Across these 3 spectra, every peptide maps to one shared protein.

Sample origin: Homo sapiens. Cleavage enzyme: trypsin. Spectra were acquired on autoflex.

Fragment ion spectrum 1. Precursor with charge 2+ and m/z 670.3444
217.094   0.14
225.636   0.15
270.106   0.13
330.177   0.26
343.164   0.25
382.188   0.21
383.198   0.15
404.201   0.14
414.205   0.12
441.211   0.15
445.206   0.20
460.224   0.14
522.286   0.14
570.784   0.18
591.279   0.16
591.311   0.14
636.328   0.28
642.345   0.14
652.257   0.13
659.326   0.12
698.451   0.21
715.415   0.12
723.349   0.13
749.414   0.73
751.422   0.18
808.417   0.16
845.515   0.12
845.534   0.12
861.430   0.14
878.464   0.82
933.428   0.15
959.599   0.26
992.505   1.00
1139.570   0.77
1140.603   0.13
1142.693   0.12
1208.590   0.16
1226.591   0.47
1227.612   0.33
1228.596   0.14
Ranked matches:
1) ISFNELNDLFK | 99%
Peak assignments:
- b(3)-H2O, 330.18
- b(4)-NH3, 445.21
- y(4), 522.29
- b(5), 591.28
- y(5), 636.33
- y(6), 749.41
- y(7)-NH3, 861.43
- y(7), 878.46
- b(8), 933.43
- y(8), 992.51
- y(9), 1139.57
- y(10)-H2O, 1208.59
- y(10), 1226.59

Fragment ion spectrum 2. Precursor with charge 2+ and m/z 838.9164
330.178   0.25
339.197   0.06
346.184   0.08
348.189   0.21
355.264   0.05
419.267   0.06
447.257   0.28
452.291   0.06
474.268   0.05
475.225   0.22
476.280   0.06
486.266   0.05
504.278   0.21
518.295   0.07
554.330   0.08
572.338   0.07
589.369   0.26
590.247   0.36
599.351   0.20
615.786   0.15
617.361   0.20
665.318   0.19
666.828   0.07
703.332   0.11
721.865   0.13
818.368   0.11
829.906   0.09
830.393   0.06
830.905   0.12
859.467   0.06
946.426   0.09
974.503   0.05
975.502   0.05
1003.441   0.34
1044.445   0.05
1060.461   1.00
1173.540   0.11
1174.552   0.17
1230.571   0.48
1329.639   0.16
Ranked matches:
1) FSLVGIGGQDLN(deam)EGNR | 98%
Peak assignments:
- b(3)-H2O, 330.18
- y(3), 346.18
- b(3), 348.19
- a(4), 419.27
- b(4), 447.26
- y(4), 475.23
- b(5)-H2O, 486.27
- b(5), 504.28
- a(6), 589.37
- y(5), 590.25
- b(6)-H2O, 599.35
- y(12)^2+, 615.79
- b(6), 617.36
- y(13)^2+, 665.32
- y(6), 703.33
- y(14)^2+, 721.87
- y(7), 818.37
- prec-H2O^2+, 829.91
- prec-NH3^2+, 830.39
- b(9), 859.47
- y(8), 946.43
- b(10), 974.50
- b(10) isotope, 975.50
- y(9), 1003.44
- y(10), 1060.46
- y(11), 1173.54
- y(12), 1230.57
- y(13), 1329.64

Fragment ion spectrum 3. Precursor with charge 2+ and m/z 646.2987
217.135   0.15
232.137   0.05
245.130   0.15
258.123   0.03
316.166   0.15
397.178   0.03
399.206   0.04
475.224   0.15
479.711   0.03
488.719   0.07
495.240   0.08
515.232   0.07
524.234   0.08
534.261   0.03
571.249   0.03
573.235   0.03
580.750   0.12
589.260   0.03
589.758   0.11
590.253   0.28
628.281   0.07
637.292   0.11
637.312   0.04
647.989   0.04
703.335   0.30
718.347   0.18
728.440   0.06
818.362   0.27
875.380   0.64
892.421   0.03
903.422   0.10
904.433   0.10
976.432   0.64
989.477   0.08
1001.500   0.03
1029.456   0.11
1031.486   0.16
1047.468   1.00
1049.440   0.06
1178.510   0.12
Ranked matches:
1) LMATGDLDQDGR | 99%
Peak assignments:
- a(2), 217.14
- y(2), 232.14
- b(2), 245.13
- b(3), 316.17
- b(4)-H2O, 399.21
- y(4), 475.22
- y(9)-H2O^2+, 479.71
- y(9)^2+, 488.72
- y(10)-H2O^2+, 515.23
- y(10)^2+, 524.23
- b(6)-H2O, 571.25
- y(11)-H2O^2+, 580.75
- b(6), 589.26
- y(11)^2+, 589.76
- y(5), 590.25
- prec-H2O^2+, 637.29
- y(6), 703.34
- y(7), 818.36
- y(8), 875.38
- y(9), 976.43
- y(10)-H2O, 1029.46
- y(10), 1047.47
- y(11), 1178.51

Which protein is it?
Plastin-2 (LCP1, P13796).

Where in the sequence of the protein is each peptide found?
ISFNELNDLFK (29-39), LMATGDLDQDGR (57-68), FSLVGIGGQDLNEGNR (473-488).

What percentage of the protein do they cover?
They cover 6% of the protein, 39 of its 627 residues.